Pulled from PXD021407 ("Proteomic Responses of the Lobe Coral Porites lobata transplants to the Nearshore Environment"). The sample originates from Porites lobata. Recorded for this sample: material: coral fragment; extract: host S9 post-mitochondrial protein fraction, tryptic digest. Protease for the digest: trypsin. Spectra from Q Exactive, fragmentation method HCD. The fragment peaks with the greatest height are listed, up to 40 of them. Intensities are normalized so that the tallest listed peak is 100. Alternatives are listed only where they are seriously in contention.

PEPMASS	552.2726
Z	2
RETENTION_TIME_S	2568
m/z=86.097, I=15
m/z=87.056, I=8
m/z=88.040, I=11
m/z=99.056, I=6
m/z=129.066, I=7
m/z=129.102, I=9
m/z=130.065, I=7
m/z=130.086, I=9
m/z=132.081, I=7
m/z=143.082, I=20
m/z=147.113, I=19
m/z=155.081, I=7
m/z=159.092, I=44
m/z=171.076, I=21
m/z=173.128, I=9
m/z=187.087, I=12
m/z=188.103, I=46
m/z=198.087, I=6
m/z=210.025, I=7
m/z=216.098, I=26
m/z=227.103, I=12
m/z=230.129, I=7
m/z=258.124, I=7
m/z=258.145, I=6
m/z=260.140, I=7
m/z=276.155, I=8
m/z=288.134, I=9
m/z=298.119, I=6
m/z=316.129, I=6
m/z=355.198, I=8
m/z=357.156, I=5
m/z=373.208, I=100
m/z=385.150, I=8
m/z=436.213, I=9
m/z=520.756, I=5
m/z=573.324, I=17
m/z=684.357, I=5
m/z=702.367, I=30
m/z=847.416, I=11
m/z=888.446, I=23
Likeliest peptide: NTWESIPEK - 0.99
Modifications: none; Chemical formula: C49H74N12O17; Share of listed intensity explained: 74%; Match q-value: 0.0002; Protein match: dihydrofolate reductase (PLOB_00031405, A0ABN8NWB1); Taxon: Porites lobata; Precursor neutral mass: 1102.531 Da
Assignments: 86.10: Imm-L/I; 87.06: a1; 129.10: y1-H2O; 130.09: y1-NH3; 147.11: y1; 159.09: Imm-W; 188.10: a2; 198.09: b2-H2O; 216.10: b2; 227.10: int PE; 258.15: y2-H2O; 260.14: int TW-CO; 276.16: y2; 288.13: int TW; 298.12: int WE-H2O; 316.13: int WE; 355.20: y3-H2O; 373.21: y3; 385.15: b3-NH3; 436.21: y7-NH3(2+); 573.32: y5; 684.36: y6-H2O; 702.37: y6; 888.45: y7